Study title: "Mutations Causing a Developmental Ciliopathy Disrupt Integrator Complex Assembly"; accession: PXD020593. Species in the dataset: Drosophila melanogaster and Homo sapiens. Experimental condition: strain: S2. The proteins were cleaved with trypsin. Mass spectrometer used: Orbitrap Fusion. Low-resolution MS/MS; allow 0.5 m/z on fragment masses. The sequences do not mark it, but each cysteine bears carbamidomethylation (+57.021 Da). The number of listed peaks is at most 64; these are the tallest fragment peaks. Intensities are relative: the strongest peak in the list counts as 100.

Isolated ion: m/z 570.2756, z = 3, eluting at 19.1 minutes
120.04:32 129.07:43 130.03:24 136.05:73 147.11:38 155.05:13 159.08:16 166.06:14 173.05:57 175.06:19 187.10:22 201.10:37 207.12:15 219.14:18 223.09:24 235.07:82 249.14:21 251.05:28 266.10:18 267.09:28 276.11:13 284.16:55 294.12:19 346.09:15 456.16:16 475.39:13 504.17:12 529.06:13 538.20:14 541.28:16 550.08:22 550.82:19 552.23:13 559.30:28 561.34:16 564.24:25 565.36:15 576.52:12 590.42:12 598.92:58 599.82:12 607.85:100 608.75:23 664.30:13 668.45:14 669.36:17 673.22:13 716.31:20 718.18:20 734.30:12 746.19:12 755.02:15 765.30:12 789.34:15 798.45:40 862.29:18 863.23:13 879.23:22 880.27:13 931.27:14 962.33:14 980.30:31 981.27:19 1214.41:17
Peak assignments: y1 147.11, y2 284.16, y4 456.16, y6 716.31, y7+++ 294.12, y8 980.30, y9++ 559.30, y10 1214.41, y10++ 607.85, y11++ 673.22, y12++ 755.02, y13++ 798.45, b2 201.10, y1-H2O 129.07, y2-H2O 266.10, y2-NH3 267.09, y5-NH3 552.23, y10-H2O++ 598.92, y11-H2O++ 664.30, y13-H2O++ 789.34, b3-H2O 346.09, a2 173.05, imm F 120.04, imm Y 136.05, y8 isotope 981.27
Proposed sequence: LSYMPHTYFIGDHK 0.99
Calculated monoisotopic mass: 1707.8079 Da; Error: -1.7 ppm; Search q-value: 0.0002; Protein's organism: Drosophila melanogaster; Residues the ladder does not order: F9-I10, G11-D12